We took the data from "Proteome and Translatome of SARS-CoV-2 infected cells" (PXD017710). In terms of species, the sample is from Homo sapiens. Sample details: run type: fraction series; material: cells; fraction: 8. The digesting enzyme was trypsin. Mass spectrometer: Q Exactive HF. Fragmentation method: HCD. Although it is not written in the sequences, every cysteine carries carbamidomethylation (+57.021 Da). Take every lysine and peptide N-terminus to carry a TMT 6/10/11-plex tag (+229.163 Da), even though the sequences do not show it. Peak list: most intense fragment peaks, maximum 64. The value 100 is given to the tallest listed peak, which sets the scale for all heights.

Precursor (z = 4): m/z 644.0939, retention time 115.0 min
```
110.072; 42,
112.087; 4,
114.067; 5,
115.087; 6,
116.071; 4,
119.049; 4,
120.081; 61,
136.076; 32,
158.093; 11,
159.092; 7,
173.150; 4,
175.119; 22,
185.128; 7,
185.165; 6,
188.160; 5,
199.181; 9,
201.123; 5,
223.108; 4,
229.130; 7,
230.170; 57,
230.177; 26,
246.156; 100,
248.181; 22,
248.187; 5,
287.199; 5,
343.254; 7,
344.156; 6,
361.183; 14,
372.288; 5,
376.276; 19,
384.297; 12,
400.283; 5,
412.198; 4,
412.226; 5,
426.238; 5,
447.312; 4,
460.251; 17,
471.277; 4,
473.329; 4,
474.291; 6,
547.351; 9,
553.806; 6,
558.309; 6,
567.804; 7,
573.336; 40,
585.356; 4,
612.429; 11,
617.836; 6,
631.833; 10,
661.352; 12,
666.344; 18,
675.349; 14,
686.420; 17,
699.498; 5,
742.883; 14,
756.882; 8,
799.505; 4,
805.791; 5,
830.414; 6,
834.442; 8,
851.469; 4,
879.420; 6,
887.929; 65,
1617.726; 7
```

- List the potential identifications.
  1. PGSSHRPWQSYFDLILVDAR [near certain, 99%]

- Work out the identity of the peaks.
  immonium H (110.072); immonium R-NH3 (112.087); immonium F (120.081); immonium Y (136.076); y1-NH3 (158.093); immonium W (159.092); y1 (175.119); y2-NH3 (229.130); cleaved tag (230.170); y2 (246.156); y3-NH3 (344.156); y3 (361.183); PWQ internal (412.198); b6++ (426.238); y4 (460.251); b3 (471.277); b4 (558.309); b8++ (567.804); y5 (573.336); b9++ (631.833); b10-H2O++ (666.344); b10++ (675.349); y6 (686.420); b11++ (756.882); y7 (799.505); b12++ (830.414); b6-NH3 (834.442); b6 (851.469); b13-NH3++ (879.420); b13++ (887.929)

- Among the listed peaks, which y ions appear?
  y1, y2, y3, y4, y5, y6 and y7.

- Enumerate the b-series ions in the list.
  b3, b4, b6, b8, b9, b10, b11, b12 and b13.